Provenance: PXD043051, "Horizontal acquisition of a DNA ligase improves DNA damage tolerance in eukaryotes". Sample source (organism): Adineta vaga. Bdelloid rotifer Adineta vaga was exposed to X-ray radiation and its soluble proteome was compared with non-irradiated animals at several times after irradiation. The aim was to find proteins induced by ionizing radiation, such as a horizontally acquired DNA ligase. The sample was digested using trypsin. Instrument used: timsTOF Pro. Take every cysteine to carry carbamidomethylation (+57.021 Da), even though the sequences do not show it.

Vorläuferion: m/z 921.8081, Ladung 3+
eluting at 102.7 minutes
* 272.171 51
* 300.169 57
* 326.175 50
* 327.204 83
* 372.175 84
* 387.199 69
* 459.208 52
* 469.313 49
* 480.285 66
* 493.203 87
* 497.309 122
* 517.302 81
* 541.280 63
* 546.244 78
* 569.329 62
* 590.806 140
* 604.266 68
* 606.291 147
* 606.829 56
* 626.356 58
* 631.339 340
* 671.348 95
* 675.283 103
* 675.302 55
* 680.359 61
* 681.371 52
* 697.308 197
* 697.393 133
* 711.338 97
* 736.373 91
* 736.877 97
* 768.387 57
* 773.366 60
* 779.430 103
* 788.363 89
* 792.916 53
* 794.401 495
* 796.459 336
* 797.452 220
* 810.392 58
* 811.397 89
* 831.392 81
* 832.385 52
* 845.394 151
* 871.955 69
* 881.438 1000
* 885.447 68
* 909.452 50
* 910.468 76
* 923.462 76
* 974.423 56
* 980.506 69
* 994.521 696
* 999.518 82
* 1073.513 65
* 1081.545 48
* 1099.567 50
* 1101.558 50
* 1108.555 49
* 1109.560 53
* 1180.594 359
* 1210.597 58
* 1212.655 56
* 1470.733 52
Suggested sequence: NLVGLEAVSDTLEELWISYNQIEK
Confidence in the match: near certain
Modifications: none | Calculated monoisotopic mass: 2762.4014 Da | Precursor error: +0.4 ppm | Intensity explained: 61% | Backbone bonds with an ion: 14 of 23 | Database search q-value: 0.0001 | Measured neutral mass: 2762.402 Da
What each peak is: y7 881.438 | y8 994.521 | y6 794.401 | y9 1180.594 | y5 631.339 | b8 796.459 | y9²⁺ 590.806 | b7 697.393 | b5 497.309 | b8-NH3 779.430 | int SYNQ 493.203 | int LEE 372.175 | b3 327.204 | y4 517.302 | b10-H2O 980.506 | b5-NH3 480.285 | b7-NH3 680.359 | y21-NH3²⁺ 1210.597 | b6 626.356 | int LW 300.169 | b12 1212.655 | b14 1470.733 | int DTLE 459.208 | b11 1099.567 | a5 469.313 | b11-H2O 1081.545
Probable second peptide in the scan: LDTLCDLYETLTITQAVIFCNTR [z=3] - y5 697.308 | y6 810.392 | b7 831.392 | y9 1108.555